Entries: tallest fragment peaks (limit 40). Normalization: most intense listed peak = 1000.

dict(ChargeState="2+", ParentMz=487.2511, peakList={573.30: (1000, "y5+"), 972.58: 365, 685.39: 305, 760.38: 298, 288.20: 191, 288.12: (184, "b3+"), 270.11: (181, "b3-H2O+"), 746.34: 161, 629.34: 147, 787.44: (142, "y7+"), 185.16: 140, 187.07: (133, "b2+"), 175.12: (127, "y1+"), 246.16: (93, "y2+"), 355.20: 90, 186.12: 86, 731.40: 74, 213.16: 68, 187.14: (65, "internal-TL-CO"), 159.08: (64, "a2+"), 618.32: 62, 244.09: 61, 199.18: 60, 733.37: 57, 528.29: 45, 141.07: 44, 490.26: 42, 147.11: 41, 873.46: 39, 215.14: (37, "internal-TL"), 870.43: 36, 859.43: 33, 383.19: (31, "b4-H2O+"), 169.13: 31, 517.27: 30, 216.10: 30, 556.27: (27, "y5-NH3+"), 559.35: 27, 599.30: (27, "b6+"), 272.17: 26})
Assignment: GETLPTEAR [0.99]
Formula: C40H68N12O16 | Precursor mass error: +0.0 ppm | Measured neutral mass: 972.488 Da | Residues the ladder does not order: G1-E2, P5-T6

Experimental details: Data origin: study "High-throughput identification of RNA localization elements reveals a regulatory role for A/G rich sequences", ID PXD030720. Sample from Mus musculus. Recorded for this sample: material: RNA pull-down eluate from differentiated neuronal cell lysate; extract: desthiobiotinylated RNA affinity purification. Digested with trypsin. Instrument for these spectra: Q Exactive HF. These are deconvoluted peaks, so an ion of higher charge, the precursor included, can appear at its 1+ m/z.